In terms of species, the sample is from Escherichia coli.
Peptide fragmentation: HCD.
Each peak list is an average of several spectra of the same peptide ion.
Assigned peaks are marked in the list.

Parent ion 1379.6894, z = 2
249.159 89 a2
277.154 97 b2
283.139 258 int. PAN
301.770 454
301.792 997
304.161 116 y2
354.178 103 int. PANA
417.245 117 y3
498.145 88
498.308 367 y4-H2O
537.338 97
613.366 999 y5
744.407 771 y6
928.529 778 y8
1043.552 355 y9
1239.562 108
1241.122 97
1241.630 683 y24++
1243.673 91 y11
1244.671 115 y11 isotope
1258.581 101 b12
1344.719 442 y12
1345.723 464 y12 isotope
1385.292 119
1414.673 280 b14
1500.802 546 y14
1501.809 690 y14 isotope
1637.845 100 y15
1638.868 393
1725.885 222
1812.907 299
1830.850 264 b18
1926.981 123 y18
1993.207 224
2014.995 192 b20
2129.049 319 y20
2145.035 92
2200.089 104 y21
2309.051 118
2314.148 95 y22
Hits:
1) LYPANATTN[Deamidated]SSHGVTSIDAIMPVLER, probability 95%
PTMs: deamidation on N9
Theoretical neutral mass: 2757.3643 Da
Bonds covered: 15 of 25
Residues the ladder does not order: L1-Y2, P3-A4, N9-S11, G13-V14, S16-I17, A19-I20, P22-V23, E25-R26